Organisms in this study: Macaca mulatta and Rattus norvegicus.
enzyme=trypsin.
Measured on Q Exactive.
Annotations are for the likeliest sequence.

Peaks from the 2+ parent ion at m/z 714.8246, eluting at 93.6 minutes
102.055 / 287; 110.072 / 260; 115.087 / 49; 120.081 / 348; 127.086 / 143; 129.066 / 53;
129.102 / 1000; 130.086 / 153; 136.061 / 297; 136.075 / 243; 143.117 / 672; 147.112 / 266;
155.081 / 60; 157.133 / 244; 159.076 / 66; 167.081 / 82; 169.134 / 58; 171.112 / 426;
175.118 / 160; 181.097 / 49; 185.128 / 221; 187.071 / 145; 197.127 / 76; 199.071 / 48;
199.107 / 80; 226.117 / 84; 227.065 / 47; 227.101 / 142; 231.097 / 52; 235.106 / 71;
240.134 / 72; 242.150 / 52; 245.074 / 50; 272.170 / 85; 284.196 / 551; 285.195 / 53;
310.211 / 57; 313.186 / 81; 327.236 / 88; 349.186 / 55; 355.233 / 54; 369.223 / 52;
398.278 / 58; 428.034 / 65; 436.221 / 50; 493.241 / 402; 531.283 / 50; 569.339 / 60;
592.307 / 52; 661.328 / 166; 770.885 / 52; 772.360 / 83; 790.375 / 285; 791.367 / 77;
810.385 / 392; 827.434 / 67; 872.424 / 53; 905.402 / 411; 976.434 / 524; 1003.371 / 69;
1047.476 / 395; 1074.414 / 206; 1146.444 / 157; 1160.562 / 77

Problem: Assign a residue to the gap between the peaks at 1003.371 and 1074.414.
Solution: Spacing 71.043 -> alanine (A), residue mass 71.037.

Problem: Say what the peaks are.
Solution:
m/z 147.112: y1 +K
m/z 349.186: y3 +MA
m/z 436.221: y4 +S
m/z 493.241: y5 +G
m/z 592.307: y6 +V
m/z 1003.371: y9 +DES[Phospho]
m/z 1074.414: y10 +A
m/z 171.112: b2 +GI
m/z 284.196: b3 +L
m/z 355.233: b4 +A
m/z 129.102: y1-H2O
m/z 130.086: y1-NH3
m/z 661.328: y7-H3PO4
m/z 790.375: y8-H3PO4
m/z 905.402: y9-H3PO4
m/z 976.434: y10-H3PO4
m/z 1047.476: y11-H3PO4
m/z 1160.562: y12-H3PO4
m/z 143.117: a2
m/z 327.236: a4
m/z 157.133: internal-LA-CO
m/z 159.076: internal-AD-CO
m/z 185.128: internal-LA
m/z 187.071: internal-AD
m/z 227.065: internal-DE-H2O
m/z 245.074: internal-DE
m/z 102.055: imm(E)

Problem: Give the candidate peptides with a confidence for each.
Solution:
  GILAADES[Phospho]VGSMAK - 0.99

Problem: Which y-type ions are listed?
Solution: y1, y3, y4, y5, y6, y9 and y10.

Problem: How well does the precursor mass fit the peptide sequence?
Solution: We calculate m/z 714.8257, so the error is -1.5 ppm.

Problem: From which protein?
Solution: Fructose-bisphosphate aldolase C (Aldoc, P09117, Rattus norvegicus), residues 29 to 42; it is shared, with other genes numbering 2.